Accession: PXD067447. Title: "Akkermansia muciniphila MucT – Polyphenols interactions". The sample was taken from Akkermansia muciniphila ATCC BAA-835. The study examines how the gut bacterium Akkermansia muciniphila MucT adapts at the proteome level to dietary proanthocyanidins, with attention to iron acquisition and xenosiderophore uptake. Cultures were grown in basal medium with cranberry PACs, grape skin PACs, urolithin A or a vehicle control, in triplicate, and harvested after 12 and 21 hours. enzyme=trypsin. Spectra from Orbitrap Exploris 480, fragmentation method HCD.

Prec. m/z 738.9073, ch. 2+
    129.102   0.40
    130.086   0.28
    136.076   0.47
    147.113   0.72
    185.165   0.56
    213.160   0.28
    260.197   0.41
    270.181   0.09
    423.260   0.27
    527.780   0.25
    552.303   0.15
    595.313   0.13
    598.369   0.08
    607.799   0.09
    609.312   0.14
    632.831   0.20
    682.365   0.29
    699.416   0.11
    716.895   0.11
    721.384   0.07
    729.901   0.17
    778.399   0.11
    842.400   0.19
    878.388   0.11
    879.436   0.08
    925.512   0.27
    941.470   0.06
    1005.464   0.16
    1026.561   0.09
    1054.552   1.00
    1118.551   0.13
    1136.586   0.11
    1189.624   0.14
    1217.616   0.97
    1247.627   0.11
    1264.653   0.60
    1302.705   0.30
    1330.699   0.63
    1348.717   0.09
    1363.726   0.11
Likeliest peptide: IVGATRTPEEYLK
Estimated probability: 99%
Modifications: none | Chemical formula: C66H109N17O21 | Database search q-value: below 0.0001 | Measured neutral mass: 1475.800 Da
Peak annotations: y1 = 147.113; y2 = 260.197; y3 = 423.260; y4 = 552.303; y6 = 778.399; y9 = 1136.586; y11 = 1264.653; y11++ = 632.831; y12 = 1363.726; y12++ = 682.365; b2 = 213.160; b3 = 270.181; b6 = 598.369; b7 = 699.416; b9 = 925.512; b10 = 1054.552; b10++ = 527.780; b11 = 1217.616; b11++ = 609.312; b12 = 1330.699; y1-H2O = 129.102; y1-NH3 = 130.086; y10-H2O = 1189.624; y10-H2O++ = 595.313; y11-NH3 = 1247.627; a2 = 185.165; a10 = 1026.561; a12 = 1302.705; precursor-H2O++ = 729.901; imm. Y = 136.076